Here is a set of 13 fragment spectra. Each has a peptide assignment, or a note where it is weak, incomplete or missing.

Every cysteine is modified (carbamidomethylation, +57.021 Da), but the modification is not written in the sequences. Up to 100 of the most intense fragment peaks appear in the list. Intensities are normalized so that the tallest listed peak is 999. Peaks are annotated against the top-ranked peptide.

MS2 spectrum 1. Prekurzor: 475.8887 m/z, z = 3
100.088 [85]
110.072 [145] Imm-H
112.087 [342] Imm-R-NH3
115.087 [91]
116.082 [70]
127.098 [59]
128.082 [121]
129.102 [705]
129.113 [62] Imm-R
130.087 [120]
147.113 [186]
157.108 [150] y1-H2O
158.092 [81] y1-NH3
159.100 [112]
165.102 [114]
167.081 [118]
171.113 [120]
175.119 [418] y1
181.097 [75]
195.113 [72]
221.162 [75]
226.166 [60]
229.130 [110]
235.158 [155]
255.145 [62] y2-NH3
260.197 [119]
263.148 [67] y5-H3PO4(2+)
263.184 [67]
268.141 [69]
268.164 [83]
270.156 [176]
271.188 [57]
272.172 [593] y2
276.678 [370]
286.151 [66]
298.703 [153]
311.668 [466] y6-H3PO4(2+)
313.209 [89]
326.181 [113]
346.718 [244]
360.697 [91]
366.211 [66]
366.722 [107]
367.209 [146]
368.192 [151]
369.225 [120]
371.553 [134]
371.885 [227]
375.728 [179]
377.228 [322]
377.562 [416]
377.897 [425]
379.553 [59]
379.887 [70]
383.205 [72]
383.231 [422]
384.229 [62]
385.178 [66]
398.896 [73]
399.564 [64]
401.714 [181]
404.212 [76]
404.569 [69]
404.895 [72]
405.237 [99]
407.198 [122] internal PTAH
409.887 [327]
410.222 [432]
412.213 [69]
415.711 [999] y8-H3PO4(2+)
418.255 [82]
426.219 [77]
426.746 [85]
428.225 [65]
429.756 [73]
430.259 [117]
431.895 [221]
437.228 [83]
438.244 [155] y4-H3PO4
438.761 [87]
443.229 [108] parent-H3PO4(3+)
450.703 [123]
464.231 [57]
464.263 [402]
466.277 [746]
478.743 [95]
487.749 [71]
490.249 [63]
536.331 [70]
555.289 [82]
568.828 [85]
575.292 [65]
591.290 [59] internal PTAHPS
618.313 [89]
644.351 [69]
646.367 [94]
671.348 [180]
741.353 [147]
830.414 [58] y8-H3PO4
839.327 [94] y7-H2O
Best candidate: AEVPTAHPSPS[Phospho]PR
ID confidence: tentative, 60%
Next best: AEVPTAHPS[Phospho]PSPR (tentative, 40%)
From protein: Programmed cell death protein 1 (PDCD1, Q15116) | Organism: Homo sapiens

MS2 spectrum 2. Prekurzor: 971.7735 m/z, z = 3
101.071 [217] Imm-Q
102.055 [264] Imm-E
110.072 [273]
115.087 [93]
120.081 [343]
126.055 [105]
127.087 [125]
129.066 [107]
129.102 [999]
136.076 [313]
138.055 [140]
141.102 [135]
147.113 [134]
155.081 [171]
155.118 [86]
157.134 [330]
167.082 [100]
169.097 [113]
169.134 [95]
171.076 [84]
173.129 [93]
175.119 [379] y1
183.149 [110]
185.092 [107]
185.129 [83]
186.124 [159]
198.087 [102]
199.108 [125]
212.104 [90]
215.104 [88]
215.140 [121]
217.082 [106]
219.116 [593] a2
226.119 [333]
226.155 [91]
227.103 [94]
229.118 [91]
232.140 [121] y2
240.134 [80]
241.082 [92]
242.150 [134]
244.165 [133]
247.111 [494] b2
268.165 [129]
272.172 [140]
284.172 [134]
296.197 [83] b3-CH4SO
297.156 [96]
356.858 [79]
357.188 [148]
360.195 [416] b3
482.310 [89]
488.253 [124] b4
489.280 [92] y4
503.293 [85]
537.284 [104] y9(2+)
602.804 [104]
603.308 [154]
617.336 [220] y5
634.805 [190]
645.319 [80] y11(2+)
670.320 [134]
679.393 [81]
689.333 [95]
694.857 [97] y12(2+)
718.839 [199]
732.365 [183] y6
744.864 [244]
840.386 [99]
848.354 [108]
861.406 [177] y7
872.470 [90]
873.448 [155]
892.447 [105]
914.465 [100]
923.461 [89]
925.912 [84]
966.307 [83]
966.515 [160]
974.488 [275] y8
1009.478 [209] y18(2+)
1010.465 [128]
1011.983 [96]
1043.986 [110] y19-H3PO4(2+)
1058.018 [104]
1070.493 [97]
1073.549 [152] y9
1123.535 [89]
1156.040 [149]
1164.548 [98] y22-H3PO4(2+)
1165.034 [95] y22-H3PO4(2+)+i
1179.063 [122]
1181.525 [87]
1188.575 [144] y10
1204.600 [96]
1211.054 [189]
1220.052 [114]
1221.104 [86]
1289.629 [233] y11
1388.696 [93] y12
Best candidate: M[Oxidation]VIQGPSS[Phospho]PQGEAM[Oxidation]VTDVLEDQKEGR
ID confidence: fairly confident, 95%
Intensity explained: 32% | Cleavages seen: 15 of 25 | From protein: TP53-binding protein 1 (TP53BP1, Q12888) | Organism: Homo sapiens | Order taken from the database: M1-V2, G5-S8, P9-M14, K23-E24

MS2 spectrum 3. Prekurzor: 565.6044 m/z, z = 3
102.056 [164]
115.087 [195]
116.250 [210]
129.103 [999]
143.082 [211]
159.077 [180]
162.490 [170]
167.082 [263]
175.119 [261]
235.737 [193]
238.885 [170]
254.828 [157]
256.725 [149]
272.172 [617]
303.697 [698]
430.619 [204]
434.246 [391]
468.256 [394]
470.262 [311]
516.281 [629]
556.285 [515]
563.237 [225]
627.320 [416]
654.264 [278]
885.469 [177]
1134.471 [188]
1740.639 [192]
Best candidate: unidentified

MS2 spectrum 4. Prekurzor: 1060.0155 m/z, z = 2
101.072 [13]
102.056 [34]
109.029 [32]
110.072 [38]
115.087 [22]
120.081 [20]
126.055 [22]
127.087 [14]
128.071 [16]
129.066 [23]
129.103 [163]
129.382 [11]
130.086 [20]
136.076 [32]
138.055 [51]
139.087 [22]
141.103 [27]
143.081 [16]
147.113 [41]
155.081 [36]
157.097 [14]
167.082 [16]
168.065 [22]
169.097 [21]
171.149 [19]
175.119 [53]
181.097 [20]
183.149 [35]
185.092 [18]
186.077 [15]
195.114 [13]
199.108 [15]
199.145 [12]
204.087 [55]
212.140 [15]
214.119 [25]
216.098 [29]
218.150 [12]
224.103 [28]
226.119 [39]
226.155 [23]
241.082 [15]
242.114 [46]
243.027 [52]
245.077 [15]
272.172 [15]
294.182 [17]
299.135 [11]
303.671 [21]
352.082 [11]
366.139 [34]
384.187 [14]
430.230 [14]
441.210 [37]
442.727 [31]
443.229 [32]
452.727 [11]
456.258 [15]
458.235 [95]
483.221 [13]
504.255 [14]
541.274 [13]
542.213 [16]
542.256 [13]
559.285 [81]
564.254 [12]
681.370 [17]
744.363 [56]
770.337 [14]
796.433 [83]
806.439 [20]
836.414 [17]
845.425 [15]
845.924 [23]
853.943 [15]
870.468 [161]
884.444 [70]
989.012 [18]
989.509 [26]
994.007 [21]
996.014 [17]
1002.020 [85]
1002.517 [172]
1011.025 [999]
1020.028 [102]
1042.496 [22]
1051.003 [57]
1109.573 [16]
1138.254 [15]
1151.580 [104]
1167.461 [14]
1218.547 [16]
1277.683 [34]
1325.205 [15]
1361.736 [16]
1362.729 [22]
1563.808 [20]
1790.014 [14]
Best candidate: unidentified

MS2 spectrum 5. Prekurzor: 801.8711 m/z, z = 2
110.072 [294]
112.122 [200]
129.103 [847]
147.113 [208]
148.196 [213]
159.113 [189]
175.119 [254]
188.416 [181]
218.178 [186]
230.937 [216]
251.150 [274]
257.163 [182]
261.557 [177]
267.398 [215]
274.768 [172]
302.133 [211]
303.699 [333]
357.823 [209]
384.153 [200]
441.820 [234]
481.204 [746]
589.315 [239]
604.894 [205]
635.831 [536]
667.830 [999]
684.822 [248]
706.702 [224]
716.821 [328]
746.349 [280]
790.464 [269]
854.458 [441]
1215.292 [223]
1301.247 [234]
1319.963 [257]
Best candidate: no confident match

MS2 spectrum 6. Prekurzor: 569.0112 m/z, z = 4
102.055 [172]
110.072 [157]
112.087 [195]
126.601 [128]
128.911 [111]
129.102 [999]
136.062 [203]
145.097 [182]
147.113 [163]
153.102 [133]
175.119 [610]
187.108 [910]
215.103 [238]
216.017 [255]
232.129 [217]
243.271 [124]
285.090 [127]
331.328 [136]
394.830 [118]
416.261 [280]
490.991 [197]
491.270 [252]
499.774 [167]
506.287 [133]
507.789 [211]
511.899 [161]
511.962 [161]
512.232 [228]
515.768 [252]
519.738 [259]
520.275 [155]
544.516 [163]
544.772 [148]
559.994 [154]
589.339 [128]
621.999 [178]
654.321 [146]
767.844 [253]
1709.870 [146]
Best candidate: not identified

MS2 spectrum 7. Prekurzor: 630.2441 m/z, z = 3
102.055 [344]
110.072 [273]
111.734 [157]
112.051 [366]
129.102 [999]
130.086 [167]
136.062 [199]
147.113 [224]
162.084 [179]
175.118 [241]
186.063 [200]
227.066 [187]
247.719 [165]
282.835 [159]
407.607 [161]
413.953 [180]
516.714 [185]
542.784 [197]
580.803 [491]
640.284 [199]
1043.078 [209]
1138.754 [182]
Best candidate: none found

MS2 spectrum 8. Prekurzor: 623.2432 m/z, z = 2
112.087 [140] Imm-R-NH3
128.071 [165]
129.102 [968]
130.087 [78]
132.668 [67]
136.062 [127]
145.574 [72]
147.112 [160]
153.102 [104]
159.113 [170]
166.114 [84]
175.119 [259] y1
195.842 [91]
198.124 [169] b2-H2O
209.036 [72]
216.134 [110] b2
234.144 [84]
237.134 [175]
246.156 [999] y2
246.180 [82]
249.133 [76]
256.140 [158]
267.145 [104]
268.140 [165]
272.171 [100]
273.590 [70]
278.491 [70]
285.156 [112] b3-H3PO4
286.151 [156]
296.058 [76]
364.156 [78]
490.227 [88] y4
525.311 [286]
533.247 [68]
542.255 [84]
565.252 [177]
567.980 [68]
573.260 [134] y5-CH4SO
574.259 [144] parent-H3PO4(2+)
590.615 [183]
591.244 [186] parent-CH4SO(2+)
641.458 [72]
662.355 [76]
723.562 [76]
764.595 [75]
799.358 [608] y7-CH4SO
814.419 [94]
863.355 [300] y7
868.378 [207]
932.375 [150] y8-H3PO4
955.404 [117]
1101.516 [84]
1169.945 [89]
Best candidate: KSS[Phospho]PEM[Oxidation]EDAR
ID confidence: confident, 98%
Intensity explained: 39% | Cleavages seen: 5 of 9 | From protein: Msx2-interacting protein (SPEN, Q96T58) | Organism: Homo sapiens | Order taken from the database: K1-S2, P4-M6, E7-D8

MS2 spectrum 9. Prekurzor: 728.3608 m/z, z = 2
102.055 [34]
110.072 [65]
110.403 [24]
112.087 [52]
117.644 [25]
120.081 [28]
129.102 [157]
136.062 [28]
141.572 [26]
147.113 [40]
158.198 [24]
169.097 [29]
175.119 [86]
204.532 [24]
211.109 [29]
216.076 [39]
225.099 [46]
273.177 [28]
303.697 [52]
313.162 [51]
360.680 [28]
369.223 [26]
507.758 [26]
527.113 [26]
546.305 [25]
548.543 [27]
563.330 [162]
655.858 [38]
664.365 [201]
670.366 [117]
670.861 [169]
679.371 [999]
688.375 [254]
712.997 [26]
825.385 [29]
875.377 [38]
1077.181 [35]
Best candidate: no confident match

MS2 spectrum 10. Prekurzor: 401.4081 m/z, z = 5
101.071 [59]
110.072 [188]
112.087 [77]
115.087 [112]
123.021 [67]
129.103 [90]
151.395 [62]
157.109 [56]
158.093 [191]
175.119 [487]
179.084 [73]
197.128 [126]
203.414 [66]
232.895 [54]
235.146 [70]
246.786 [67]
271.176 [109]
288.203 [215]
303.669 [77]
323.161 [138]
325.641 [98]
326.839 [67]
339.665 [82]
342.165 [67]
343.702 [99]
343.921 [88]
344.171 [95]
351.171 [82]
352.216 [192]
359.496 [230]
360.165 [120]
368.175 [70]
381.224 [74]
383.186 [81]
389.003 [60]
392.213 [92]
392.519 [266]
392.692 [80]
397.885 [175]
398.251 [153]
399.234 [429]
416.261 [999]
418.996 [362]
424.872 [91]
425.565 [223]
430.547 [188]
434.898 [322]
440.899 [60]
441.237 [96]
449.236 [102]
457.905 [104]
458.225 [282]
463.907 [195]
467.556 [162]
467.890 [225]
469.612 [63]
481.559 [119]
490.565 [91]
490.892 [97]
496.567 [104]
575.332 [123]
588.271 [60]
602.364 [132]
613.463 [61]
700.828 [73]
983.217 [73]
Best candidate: no reliable match

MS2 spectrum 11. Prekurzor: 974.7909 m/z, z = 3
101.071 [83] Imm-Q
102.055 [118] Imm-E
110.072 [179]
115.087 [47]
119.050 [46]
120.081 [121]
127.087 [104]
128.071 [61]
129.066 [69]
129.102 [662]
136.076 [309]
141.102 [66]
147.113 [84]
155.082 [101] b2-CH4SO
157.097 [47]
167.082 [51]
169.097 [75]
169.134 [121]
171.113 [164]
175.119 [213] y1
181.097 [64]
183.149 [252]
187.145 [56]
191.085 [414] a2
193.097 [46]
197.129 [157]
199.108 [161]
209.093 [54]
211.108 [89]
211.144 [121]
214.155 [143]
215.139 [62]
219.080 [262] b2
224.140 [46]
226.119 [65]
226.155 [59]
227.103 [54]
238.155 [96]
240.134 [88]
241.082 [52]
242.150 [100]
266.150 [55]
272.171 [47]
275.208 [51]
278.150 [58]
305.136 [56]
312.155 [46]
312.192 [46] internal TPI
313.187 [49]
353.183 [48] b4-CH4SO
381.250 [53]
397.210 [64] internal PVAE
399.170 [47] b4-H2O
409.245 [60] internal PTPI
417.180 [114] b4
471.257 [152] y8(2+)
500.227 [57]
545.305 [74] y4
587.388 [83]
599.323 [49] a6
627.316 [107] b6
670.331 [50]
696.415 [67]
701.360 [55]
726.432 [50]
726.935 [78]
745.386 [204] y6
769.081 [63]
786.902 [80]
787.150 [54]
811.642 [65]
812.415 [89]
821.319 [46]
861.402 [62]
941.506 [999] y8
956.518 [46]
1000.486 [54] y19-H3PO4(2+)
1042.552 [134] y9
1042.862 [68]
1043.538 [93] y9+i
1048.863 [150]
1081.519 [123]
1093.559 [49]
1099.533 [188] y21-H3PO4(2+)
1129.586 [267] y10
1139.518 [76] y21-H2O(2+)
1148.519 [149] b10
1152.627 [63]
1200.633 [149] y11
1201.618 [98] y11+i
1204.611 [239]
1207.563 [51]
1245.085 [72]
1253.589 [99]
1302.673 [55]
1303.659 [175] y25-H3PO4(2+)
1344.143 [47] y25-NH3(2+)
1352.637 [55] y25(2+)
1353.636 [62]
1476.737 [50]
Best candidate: M[Oxidation]APTPIPTRS[Phospho]PSDSSTASTPVAEQIER
ID confidence: doubtful, 25%
Next best: M[Oxidation]APTPIPTRSPSDS[Phospho]STASTPVAEQIER (doubtful, 20%); M[Oxidation]APTPIPTRSPS[Phospho]DSSTASTPVAEQIER (doubtful, 20%); M[Oxidation]APTPIPTRSPSDSS[Phospho]TASTPVAEQIER (doubtful, 15%)
From protein: Drebrin (DBN1, Q16643) | Organism: Homo sapiens

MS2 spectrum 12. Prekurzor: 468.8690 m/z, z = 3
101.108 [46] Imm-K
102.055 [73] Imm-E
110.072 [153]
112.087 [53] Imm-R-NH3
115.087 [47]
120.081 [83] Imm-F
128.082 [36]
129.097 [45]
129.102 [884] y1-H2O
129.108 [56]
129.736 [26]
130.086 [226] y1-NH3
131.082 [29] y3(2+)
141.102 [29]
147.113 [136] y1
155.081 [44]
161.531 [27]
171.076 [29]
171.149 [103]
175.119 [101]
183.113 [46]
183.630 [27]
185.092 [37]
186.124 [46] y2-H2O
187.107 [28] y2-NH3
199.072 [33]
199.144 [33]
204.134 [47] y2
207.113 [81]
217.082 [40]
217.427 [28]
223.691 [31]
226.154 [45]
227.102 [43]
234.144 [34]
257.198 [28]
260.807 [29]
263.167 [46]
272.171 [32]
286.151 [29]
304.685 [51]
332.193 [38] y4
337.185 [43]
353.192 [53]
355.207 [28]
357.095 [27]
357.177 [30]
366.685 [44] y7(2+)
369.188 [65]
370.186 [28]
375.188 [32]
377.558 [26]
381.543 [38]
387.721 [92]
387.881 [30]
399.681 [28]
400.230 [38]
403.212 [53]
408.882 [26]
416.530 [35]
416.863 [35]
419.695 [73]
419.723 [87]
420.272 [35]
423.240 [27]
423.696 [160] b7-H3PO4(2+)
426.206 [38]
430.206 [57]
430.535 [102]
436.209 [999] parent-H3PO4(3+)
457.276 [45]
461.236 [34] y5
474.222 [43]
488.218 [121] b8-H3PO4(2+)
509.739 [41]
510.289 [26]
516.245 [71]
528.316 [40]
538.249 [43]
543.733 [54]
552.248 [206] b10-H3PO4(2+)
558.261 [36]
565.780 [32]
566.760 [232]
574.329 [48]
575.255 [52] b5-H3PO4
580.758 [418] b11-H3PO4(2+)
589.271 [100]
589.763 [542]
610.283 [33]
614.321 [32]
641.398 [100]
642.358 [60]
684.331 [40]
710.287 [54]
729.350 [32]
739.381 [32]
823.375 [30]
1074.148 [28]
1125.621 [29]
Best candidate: S[Phospho]FSRDRDEAGGK
ID confidence: leaning, 70%
Next best: SFS[Phospho]RDRDEAGGK (doubtful, 25%)
From protein: Leiomodin-1 (LMOD1, P29536) | Organism: Homo sapiens

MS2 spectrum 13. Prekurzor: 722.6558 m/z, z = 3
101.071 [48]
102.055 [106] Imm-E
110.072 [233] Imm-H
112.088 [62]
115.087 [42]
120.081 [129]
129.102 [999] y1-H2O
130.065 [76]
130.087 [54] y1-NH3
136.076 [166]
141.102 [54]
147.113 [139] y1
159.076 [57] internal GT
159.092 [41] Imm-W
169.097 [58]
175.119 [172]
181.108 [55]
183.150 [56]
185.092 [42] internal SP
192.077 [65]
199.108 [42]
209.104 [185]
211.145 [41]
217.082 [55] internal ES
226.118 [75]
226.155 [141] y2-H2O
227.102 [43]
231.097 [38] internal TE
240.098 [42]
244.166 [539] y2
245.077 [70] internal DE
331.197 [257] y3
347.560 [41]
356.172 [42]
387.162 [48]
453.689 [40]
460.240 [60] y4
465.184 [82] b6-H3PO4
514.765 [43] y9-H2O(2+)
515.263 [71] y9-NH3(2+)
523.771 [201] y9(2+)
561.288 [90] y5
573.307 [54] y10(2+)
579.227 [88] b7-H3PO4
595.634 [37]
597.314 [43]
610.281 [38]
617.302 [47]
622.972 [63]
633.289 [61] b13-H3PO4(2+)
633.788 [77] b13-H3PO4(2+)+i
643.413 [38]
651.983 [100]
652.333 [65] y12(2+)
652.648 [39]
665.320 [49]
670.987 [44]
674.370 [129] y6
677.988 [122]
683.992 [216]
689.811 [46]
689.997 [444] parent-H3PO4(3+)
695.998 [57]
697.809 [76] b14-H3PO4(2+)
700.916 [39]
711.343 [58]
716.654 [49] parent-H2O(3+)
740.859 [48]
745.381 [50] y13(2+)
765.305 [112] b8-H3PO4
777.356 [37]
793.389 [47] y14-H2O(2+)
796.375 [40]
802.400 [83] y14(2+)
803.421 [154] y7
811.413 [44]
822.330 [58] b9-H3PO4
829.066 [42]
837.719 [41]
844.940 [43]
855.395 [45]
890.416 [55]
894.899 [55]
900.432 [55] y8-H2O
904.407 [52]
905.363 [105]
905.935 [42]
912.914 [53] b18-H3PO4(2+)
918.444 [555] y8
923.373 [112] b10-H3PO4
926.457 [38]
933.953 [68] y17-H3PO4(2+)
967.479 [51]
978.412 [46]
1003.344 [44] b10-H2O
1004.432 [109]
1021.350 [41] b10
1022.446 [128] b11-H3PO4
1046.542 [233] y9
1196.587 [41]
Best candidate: GGSGS[Phospho]HNWGTVKDELTESPK
ID confidence: fairly confident, 85%
Next best: GGS[Phospho]GSHNWGTVKDELTESPK (doubtful, 10%)
Intensity explained: 63% | Cleavages seen: 13 of 19 | From protein: SERPINE1 mRNA-binding protein 1 (SERBP1, Q8NC51) | Organism: Homo sapiens | Order taken from the database: G1-H6, G9-T10

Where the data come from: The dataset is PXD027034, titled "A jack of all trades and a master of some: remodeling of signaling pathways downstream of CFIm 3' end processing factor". The sample was prepared from Homo sapiens. The study examines the signalling pathways downstream of the mammalian 3' end processing factor CFIm. Human cell lines with siRNA knockdown or stable overexpression of CFIm25 (NUDT21) or CFIm68 (CPSF6) were profiled by multi-omics, including TMT-labelled proteome and phosphoproteome analysis. These runs are phosphopeptide-enriched TMT pools that each combine several conditions. Urea lysis, reduction and alkylation, Lys-C/trypsin digestion, C18 desalting, TMT 6-plex labelling, IMAC phosphopeptide enrichment; nano-LC C18 90 min gradient, Q Exactive HF, top-10 data-dependent acquisition. MS/MS acquired on Q Exactive HF.